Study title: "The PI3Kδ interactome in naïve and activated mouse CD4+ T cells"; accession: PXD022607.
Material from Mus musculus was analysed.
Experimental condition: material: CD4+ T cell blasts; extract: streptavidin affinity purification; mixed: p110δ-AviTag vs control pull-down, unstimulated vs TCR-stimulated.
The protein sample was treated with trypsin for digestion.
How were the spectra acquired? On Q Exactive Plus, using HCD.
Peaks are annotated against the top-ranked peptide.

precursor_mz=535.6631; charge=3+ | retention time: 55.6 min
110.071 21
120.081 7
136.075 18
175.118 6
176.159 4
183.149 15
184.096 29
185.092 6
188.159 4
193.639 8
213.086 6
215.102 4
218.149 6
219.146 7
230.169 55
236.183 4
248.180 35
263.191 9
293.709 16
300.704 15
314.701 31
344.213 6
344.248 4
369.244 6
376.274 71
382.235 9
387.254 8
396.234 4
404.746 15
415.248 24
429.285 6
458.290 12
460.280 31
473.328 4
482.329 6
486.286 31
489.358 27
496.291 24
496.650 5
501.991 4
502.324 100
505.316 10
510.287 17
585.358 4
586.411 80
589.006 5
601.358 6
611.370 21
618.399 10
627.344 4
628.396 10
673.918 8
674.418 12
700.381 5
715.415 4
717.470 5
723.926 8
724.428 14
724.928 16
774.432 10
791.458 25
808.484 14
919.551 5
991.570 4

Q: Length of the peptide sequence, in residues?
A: It contains 8 residues.

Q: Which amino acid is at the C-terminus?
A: The residue is lysine (K).

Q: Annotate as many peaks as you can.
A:
  136.075 immonium Y
  193.639 b1(2+)
  230.169 intact tag
  293.709 y3(2+)
  314.701 b3(2+)
  376.274 y1
  396.234 b4(2+)
  482.329 b2-17
  489.358 y2
  510.287 b5(2+)
  586.411 y3
  601.358 y7-18(2+)
  611.370 b3-17
  628.396 b3
  774.432 b4-17
  791.458 b4

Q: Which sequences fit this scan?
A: (tmt)-RLEYK(succ)PIK(tmt)
Confidence: good

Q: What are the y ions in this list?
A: y1, y2 and y3.

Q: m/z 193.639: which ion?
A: The m/z 193.639 peak is b1(2+), meaning the first residue (R), charge 2+.